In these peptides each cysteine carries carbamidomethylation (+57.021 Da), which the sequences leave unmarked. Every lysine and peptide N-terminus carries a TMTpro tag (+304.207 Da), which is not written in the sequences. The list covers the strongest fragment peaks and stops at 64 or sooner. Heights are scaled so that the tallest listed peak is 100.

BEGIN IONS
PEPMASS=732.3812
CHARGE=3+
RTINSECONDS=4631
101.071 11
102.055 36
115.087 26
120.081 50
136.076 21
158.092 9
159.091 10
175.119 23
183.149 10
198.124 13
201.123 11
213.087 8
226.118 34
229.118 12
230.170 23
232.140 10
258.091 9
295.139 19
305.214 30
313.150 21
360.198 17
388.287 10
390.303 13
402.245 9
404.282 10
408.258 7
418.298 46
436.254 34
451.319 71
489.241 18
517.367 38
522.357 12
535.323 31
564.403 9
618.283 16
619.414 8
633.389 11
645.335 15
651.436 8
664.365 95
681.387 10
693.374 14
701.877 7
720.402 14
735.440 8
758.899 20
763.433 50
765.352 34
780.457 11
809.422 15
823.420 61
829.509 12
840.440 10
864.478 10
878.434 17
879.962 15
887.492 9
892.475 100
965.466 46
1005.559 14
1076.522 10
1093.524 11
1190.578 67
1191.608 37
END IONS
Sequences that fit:
  MVEVEIPQSLFEEQGR [almost certain, 99%]
Modified residues: only the fixed ones | Chemical formula: C90[13C]7H156N22[15N]2O31S | Monoisotopic mass: 2194.1265 Da | Error: -2.1 ppm | Matched intensity: 58% | Protein match: Trigger factor-like protein TIG, Chloroplastic (TIG, Q8S9L5) | Residues: 414-429 | Taxon: Arabidopsis thaliana
Assignments:
175.119  y1
232.140  y2
360.198  y3
489.241  y4
618.283  y5
765.352  y6
878.434  y7
965.466  y8
1093.524  y9
1190.578  y10
436.254  b1
535.323  b2
664.365  b3
763.433  b4
892.475  b5
1005.559  b6
158.092  y1-NH3
408.258  a1
735.440  a4
864.478  a5
198.124  int. PQ-CO
201.123  int. SL
226.118  int. PQ
229.118  int. VE
295.139  int. PQS-H2O
313.150  int. PQS
101.071  imm(Q)
102.055  imm(E)
120.081  imm(F)
305.214  intact tag

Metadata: Material from Arabidopsis thaliana was analysed. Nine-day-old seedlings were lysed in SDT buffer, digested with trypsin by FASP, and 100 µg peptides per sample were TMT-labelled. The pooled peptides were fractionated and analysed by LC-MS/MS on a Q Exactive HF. Recorded for this sample: material: seedlings; medium: MS solid medium. The protein sample was treated with trypsin for digestion. Instrument: Q Exactive HF (fragmentation by HCD).